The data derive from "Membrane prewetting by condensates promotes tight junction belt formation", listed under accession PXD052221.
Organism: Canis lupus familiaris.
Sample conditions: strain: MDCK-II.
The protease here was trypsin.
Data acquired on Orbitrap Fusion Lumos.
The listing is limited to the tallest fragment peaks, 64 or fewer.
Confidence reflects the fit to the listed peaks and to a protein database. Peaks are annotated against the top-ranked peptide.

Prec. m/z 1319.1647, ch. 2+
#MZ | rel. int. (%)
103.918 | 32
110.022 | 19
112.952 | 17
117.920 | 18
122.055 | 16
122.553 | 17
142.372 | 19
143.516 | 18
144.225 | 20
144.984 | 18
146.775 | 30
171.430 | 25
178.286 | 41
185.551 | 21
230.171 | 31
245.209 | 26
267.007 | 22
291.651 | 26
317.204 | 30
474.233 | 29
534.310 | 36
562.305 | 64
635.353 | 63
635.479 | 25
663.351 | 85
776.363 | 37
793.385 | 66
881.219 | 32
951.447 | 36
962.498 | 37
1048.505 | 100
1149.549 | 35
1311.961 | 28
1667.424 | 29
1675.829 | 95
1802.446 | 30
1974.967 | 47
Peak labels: intact tag at 230.171, b1+ at 317.204, a4+ at 534.310, b4+ at 562.305, a5+ at 635.353, b5+ at 663.351, y7-NH3+ at 776.363, y7+ at 793.385, y9+ at 951.447, b8+ at 962.498, y10+ at 1048.505, y11+ at 1149.549, y17+ at 1675.829, y20+ at 1974.967
Best match: (tmt)-SGTSTPTTPGSTAITPGTPPSYSSR
Posterior probability: 0.90
PTMs: a TMT 6/10/11-plex tag on the N-terminus
Elemental formula: C109[13C]4H182N29[15N]O42
Calculated monoisotopic mass: 2636.3132 Da
Precursor error: +0.6 ppm
Intensity explained: 58%
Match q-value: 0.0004
Protein: Microtubule-associated protein (MAP2, A0A8P0P833)
Protein's organism: Canis lupus
Neutral mass: 2636.315 Da
Order not fixed by the main ion series: G2-S4, P6-T8, P9-I14, G17-T18, P19-R25